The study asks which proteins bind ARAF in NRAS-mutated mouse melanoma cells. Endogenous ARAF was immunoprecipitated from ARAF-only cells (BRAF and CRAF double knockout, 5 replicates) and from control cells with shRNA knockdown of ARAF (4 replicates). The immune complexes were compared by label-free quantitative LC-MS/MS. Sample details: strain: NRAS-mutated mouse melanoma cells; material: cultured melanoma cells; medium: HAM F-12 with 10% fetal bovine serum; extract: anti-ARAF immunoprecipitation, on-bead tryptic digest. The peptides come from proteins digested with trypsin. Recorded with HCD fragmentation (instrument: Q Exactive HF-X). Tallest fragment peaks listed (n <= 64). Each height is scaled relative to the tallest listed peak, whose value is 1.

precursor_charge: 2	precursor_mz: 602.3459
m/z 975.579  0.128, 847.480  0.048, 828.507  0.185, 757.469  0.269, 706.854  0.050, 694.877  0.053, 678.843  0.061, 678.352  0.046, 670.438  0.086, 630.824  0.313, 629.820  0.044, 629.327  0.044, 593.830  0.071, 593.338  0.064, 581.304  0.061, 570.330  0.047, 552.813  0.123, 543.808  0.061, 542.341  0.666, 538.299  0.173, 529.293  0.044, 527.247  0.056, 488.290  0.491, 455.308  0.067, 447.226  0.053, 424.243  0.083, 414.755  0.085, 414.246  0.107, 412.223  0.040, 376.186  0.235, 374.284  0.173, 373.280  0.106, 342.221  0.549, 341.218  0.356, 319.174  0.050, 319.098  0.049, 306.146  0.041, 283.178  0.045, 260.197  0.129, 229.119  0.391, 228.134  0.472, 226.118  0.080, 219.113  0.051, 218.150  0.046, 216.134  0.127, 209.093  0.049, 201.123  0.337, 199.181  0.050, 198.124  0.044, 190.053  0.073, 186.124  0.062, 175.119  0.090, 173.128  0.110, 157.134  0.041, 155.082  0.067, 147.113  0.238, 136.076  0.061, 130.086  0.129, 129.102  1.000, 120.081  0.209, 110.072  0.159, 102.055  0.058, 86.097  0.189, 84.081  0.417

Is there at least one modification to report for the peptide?
Modifications to report: none.

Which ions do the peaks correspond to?
y1 147.113, y5 542.341, y6 670.438, y7 757.469, y8 828.507, y8²⁺ 414.755, y9 975.579, y9²⁺ 488.290, y10²⁺ 552.813, b2 229.119, b3 376.186, b4 447.226, b10²⁺ 529.293, y1-H2O 129.102, y1-NH3 130.086, y10-H2O²⁺ 543.808, a2 201.123, prec-H2O²⁺ 593.338, prec-NH3²⁺ 593.830, internal FAS 306.146, K-NH3 immonium 84.081, E immonium 102.055, F immonium 120.081

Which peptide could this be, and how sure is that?
#1 VEFASKPAARK: very strong

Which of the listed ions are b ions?
b2, b3, b4 and b10.